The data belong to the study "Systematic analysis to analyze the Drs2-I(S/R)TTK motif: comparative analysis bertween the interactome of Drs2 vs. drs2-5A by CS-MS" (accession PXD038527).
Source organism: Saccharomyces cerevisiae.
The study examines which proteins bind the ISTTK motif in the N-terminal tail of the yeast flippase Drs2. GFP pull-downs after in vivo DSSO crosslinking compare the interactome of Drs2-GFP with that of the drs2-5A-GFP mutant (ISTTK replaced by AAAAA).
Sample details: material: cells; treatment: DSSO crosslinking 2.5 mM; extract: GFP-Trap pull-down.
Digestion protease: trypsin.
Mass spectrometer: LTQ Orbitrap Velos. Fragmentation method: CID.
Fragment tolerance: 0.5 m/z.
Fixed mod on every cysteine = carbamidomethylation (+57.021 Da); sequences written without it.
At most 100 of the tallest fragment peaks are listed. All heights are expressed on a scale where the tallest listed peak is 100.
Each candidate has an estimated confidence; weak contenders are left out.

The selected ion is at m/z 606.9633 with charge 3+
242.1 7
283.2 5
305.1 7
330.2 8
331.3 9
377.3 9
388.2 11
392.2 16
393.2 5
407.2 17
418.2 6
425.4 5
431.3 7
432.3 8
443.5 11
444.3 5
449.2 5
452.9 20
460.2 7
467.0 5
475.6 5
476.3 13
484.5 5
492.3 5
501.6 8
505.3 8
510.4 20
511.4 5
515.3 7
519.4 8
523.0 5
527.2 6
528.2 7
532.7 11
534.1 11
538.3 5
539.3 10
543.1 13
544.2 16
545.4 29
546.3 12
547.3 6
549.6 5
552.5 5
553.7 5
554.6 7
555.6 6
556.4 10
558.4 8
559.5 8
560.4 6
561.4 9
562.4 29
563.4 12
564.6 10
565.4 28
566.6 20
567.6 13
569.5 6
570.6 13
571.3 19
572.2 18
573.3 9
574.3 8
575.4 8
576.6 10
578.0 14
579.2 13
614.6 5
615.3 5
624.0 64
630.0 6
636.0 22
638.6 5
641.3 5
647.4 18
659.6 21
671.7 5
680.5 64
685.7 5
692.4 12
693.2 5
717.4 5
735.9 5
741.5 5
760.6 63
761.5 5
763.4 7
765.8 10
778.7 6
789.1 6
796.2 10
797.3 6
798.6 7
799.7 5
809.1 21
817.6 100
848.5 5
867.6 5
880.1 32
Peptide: ANNCINLDEKGNVTTR
Confidence: 0.99
Mods: only the fixed ones | Chemical formula: C72H123N25O28S | Calculated monoisotopic mass: 1817.8690 Da | Share of listed intensity explained: 31% | Bonds covered: 9 of 15 | Protein: Inositol-3-phosphate synthase (INO1, P11986) | Measured neutral mass: 1817.868 Da | Order not fixed by the main ion series: A1-N2, N6-L7, E9-K10, G11-N12, T14-R16
Fragment ions:
  817.6 y14^2
  624.0 y11^2
  680.5 y12^2
  760.6 y13^2
  452.9 y8^2
  510.4 y9^2
  647.4 y6
  476.3 y4
  377.3 y3
  460.2 b4